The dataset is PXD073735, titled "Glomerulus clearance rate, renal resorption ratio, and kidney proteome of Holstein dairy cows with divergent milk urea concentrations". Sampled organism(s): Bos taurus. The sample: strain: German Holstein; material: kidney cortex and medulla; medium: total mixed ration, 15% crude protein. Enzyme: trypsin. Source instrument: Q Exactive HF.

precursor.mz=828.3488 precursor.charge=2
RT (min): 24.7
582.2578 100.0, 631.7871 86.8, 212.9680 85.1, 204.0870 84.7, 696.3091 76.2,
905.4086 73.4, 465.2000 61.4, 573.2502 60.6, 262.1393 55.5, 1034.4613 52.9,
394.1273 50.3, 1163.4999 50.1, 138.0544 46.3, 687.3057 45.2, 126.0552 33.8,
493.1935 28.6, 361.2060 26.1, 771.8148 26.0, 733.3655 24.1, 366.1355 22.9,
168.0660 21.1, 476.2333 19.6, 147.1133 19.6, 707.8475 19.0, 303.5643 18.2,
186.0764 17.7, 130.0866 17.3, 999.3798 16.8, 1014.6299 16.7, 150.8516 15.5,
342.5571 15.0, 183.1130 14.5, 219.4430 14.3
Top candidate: LC[Trioxidation]EVEEGDKEDVDK
Chance of being right: 90%
Other contenders: none in contention
Mods: trioxidation on C2
Calculated monoisotopic mass: 1654.6880 Da
Mass error: -3.0 ppm
Share of listed intensity explained: 68%
Bonds covered: 11 of 13
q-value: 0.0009
Protein: Aldehyde dehydrogenase 1A1 (ALDH1A1, P48644)
Protein positions: 49-62
Species: Bos taurus
Order not shown by the fragments: G7-D8, K9-E10
Interpreted peaks:
582.2578 100.0 (y10(2+)), 631.7871 86.8 (y11(2+)), 212.9680 85.1 (n/a), 204.0870 84.7 (n/a), 696.3091 76.2 (y12(2+)),
905.4086 73.4 (y8), 465.2000 61.4 (a4), 573.2502 60.6 (y10-H2O(2+)), 262.1393 55.5 (y2), 1034.4613 52.9 (y9),
394.1273 50.3 (b3), 1163.4999 50.1 (y10), 138.0544 46.3 (n/a), 687.3057 45.2 (y12-H2O(2+)), 126.0552 33.8 (n/a),
493.1935 28.6 (b4), 361.2060 26.1 (y3), 771.8148 26.0 (y13(2+)), 733.3655 24.1 (y6), 366.1355 22.9 (a3),
168.0660 21.1 (n/a), 476.2333 19.6 (y4), 147.1133 19.6 (y1), 707.8475 19.0 (n/a), 303.5643 18.2 (n/a),
186.0764 17.7 (n/a), 130.0866 17.3 (y1-NH3), 999.3798 16.8 (n/a), 1014.6299 16.7 (n/a), 150.8516 15.5 (n/a),
342.5571 15.0 (n/a), 183.1130 14.5 (n/a), 219.4430 14.3 (n/a)